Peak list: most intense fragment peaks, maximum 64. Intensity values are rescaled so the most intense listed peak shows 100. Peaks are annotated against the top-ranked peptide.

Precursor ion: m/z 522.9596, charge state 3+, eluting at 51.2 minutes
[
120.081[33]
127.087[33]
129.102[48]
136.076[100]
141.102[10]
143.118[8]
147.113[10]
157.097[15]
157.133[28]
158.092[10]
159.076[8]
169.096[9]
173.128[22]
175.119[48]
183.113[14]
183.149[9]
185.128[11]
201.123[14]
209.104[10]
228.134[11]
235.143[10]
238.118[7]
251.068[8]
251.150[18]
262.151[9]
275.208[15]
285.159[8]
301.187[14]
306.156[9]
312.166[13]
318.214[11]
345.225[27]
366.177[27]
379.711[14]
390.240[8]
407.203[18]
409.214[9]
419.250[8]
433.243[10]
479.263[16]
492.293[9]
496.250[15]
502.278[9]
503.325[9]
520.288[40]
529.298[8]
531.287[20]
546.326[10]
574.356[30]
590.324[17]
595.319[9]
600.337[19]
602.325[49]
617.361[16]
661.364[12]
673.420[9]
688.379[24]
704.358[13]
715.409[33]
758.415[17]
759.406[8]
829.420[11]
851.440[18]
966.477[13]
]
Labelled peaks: y1 at 147.11, y2 at 318.21, y3 at 433.24, y4 at 546.33, y5 at 617.36, b4 at 407.20, b5 at 520.29, b7 at 688.38, b8 at 851.44, y1-18 at 129.10, y2-17 at 301.19, y4-17 at 529.30, y5-17 at 600.34, b5-18 at 502.28, a5 at 492.29, int(PAH) at 306.16, immonium Y at 136.08
Best match: TPAHIPAYVALDK[Carbamyl]K, probability 90%
PTMs: carbamylation on K13; Calculated monoisotopic mass: 1565.8566 Da; Matched intensity: 33%; Stretches of unproven order: T1-H4, P6-A7

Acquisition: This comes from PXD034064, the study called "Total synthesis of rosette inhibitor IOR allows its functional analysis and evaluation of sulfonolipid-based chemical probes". The study examines the function and protein binding partners of the bacterial sulfonolipid IOR-1A, an inhibitor of rosette formation in the choanoflagellate Salpingoeca rosetta. Synthetic photoaffinity IOR probes were applied to live cells or lysates of S. rosetta and of the bacteria Algoriphagus machipongonensis and Echinicola pacifica. After UV crosslinking, probe-bound proteins were enriched and identified by chemical proteomics. Proteolysis: trypsin.